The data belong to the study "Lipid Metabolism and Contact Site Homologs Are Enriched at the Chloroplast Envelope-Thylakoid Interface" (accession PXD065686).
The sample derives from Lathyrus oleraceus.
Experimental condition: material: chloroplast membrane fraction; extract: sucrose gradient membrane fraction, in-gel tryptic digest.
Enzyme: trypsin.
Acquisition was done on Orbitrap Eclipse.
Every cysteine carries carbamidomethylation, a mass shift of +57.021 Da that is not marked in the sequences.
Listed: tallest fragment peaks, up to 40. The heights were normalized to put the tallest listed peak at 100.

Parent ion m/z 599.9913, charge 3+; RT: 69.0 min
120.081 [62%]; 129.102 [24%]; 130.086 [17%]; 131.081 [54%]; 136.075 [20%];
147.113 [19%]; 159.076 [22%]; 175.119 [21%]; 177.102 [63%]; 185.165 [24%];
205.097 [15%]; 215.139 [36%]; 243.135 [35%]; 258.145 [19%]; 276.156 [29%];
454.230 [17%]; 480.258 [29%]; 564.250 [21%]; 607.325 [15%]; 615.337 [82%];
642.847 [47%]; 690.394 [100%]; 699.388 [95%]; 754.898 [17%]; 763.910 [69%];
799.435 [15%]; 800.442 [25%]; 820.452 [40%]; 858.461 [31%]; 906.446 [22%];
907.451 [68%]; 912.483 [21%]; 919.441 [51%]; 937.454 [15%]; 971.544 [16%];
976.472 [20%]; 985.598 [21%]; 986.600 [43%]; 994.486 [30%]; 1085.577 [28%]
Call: SALELAQNIKDPIEEK (prob. 0.99)
Modifications: none
Elemental formula: C78H132N20O28
Error: +0.0 ppm
Share of listed intensity explained: 50%
Species: Pisum sativum
Observed mass: 1796.952 Da
Residues whose order the peaks leave open: S1-A2, K10-D11, P12-E14
Marked peaks: 147.113 [y1]; 276.156 [y2]; 615.337 [y5]; 858.461 [y7]; 971.544 [y8]; 1085.577 [y9]; 607.325 [y10++]; 642.847 [y11++]; 699.388 [y12++]; 763.910 [y13++]; 820.452 [y14++]; 159.076 [b2]; 129.102 [y1-H2O]; 130.086 [y1-NH3]; 258.145 [y2-H2O]; 754.898 [y13-H2O++]; 131.081 [a2]; 215.139 [LE-CO internal]; 243.135 [LE internal]